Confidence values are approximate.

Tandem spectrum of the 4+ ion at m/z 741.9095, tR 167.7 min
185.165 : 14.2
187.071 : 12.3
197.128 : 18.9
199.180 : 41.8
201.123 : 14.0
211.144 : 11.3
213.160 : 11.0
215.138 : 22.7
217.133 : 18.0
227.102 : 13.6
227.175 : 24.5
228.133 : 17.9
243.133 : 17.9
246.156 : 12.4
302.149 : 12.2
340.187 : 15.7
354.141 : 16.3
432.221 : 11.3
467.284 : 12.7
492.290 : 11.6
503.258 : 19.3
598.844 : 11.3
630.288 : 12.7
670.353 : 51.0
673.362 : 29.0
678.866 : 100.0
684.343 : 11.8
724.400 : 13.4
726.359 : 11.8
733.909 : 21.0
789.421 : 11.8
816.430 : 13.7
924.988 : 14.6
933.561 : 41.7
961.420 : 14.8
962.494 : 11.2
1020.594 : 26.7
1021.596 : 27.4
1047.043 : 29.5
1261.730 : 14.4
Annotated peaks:
933.561: y8
467.284: y8++
1020.594: y9 +S
1261.730: y12 +AGL
243.133: b2 +EL
215.138: a2
1021.596: y9 iso1
Leading candidate: ELKIEQFNTVLTGTEAGLSPQGHLLLR
Probability: 60%
Competing matches: anything else 40%
Measured neutral mass: 2963.609 Da

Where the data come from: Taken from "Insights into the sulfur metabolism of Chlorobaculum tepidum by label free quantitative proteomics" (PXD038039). This sample is of Chlorobaculum tepidum TLS origin. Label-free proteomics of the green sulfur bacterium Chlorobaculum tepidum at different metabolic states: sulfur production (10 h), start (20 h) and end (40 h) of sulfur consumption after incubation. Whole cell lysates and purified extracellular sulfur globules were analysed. Digestion: trypsin. Frag. method: HCD.